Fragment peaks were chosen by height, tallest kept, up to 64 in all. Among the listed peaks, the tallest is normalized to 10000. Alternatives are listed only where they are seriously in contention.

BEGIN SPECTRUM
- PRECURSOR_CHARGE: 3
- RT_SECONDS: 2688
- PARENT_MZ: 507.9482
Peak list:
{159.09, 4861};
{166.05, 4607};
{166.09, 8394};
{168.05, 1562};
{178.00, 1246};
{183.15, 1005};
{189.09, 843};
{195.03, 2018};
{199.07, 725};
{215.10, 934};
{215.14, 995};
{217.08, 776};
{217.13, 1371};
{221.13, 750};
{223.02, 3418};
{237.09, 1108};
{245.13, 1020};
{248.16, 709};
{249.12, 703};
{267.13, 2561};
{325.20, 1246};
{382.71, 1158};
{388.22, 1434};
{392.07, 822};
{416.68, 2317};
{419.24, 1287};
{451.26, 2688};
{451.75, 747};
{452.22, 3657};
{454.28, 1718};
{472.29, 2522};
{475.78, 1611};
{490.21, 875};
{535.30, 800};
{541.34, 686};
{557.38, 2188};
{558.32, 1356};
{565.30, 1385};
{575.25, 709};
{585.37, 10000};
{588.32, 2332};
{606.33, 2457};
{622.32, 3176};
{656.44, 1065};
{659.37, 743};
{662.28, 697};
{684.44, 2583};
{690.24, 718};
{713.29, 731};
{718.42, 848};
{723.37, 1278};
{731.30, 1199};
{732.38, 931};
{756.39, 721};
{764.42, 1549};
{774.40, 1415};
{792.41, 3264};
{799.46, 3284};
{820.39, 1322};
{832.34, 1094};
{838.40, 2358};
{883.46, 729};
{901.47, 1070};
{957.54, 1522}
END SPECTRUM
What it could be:
1) RTLTIVDTGIGM(+15.99)TK [50%]
2) RTLTLVDTGIGM(+15.99)TK [50%]
Interpreted peaks for the first candidate:
- y2, 248.16
- y4-CH4SO, 388.22
- y4, 452.22
- b4-H2O, 454.28
- b4, 472.29
- a5, 557.38
- y6-CH4SO, 558.32
- y5, 565.30
- b5, 585.37
- y6, 622.32
- a6, 656.44
- y7-CH4SO, 659.37
- b6, 684.44
- y7, 723.37
- y8-CH4SO, 774.40
- b7, 799.46
- y8-H2O, 820.39
- y8, 838.40
- b9, 957.54

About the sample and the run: The sample is from Homo sapiens. Sample conditions: strain: LP-1; material: cell line MHC class I immunopeptides; extract: 50% acetonitrile C18 elution. Take into account that no protease digestion was applied to these peptides. Acquisition details: instrument Q Exactive, fragmentation HCD.